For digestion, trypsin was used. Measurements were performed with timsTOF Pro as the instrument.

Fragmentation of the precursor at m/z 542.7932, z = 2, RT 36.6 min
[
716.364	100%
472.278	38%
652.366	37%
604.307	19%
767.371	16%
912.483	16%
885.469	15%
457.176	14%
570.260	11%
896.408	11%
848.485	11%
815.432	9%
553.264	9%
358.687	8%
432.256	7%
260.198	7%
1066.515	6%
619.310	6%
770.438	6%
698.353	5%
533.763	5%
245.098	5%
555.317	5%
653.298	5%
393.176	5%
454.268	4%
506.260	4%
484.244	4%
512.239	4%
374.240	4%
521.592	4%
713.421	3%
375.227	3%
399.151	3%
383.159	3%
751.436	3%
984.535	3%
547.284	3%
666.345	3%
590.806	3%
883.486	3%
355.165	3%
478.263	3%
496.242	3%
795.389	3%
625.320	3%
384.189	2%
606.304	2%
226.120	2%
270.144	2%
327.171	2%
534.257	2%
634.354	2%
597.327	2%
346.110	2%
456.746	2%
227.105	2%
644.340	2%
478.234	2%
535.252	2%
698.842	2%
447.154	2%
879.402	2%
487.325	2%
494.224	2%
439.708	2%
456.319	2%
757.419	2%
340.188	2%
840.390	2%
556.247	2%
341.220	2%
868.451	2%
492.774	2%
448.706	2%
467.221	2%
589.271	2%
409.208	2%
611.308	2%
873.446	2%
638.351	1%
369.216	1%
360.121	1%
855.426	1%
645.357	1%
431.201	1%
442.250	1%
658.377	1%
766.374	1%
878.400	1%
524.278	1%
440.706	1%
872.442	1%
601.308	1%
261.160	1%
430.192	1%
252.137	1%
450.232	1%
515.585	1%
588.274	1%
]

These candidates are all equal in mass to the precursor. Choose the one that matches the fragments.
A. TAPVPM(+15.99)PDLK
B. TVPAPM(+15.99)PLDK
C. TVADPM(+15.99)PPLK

Candidate A: TAPVPM(+15.99)PDLK.

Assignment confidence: 0.98
Peak assignments: 260.198: y2 | 375.227: y3 | 472.278: y4 | 619.310: y5 | 716.364: y6 | 358.687: y6++ | 815.432: y7 | 912.483: y8 | 456.746: y8++ | 270.144: b3 | 369.216: b4 | 454.268: y4-H2O | 555.317: y5-CH4SO | 601.308: y5-H2O | 652.366: y6-CH4SO | 698.353: y6-H2O | 751.436: y7-CH4SO | 848.485: y8-CH4SO | 252.137: b3-H2O | 341.220: a4 | 360.121: internal M(+15.99)PD | 457.176: internal PM(+15.99)PD | 570.260: internal PM(+15.99)PDL | 653.298: internal PVPM(+15.99)PD